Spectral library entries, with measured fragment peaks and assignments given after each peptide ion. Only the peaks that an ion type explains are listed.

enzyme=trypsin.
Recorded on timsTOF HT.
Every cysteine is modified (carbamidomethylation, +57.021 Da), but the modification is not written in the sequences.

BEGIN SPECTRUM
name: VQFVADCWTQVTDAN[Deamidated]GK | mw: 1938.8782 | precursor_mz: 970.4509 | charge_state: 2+
#m/z  Relative  ion
318.184  29  int(FVA)
319.165  35  y3
375.206  45  b3
390.199  30  y4
474.272  70  b4
505.231  31  y5
606.275  91  y6
934.454  63  y9
961.427  88  parent-H2O^2+
1120.521  43  y10
1712.762  215  y15
1939.886  999  parent
END SPECTRUM
Assignment confidence: very likely